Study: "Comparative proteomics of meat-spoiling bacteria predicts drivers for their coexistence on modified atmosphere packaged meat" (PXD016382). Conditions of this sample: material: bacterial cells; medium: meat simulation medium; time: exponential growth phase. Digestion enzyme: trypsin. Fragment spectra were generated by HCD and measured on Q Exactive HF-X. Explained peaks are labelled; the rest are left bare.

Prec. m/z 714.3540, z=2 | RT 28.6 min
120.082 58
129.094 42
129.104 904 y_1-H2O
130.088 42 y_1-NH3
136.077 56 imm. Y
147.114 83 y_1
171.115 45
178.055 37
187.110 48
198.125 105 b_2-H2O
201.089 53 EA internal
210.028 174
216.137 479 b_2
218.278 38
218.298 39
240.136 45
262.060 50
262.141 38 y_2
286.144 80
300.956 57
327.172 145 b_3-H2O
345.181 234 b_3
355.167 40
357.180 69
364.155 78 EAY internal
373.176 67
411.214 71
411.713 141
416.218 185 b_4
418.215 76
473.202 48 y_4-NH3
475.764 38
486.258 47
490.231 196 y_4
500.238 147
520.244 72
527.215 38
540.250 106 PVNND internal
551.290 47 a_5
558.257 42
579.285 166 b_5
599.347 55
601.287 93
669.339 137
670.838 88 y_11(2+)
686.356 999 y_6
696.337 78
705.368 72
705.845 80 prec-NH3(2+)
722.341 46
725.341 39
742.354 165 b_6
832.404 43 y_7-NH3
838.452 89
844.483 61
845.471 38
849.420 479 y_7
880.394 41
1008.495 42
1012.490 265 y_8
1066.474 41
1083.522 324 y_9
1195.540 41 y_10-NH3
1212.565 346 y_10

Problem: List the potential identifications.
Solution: SKEAYYPVNNDK
How sure: 99%

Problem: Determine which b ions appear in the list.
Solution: b2, b3, b4, b5 and b6.

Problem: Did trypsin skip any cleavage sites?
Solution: The missed-cleavage count is 1, with no cut after K2.

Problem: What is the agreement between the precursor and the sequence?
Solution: m/z calculated: 714.3437. Resulting error: +14.4 ppm.

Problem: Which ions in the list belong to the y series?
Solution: y1, y2, y4, y6, y7, y8, y9, y10 and y11.